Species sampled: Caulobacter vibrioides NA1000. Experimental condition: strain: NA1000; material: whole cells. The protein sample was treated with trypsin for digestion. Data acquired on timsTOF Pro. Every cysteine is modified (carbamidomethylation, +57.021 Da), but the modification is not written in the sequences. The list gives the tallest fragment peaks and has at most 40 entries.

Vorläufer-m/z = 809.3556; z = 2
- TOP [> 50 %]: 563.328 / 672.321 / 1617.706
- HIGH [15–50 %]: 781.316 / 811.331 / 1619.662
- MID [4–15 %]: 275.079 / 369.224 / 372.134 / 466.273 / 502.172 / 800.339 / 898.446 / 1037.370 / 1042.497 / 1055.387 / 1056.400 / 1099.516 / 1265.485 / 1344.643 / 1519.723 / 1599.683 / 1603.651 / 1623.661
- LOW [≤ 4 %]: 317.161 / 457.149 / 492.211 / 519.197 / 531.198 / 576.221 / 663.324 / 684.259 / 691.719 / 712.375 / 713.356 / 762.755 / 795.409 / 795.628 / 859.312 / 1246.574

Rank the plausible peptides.
#1 CNPFGGSGYDPPPPR, firm

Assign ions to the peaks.
y5 = 563.328 | p = 1617.706 | y13++ = 672.321 | b2 = 275.079 | y11 = 1099.516 | y4 = 466.273 | y10 = 1042.497 | b10-H2O = 1037.370 | y8 = 898.446 | y3 = 369.224 | b4-NH3 = 502.172 | b10 = 1055.387 | b3 = 372.134 | p-H2O++ = 800.339 | b4 = 519.197 | y13-H2O++ = 663.324 | b5 = 576.221 | y12 = 1246.574

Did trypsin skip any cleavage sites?
Zero missed sites.

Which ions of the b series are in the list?
b2, b3, b4, b5 and b10.

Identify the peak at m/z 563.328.
The annotation at m/z 563.328 is y5, which stands for the last 5 residues (PPPPR), charge 1+.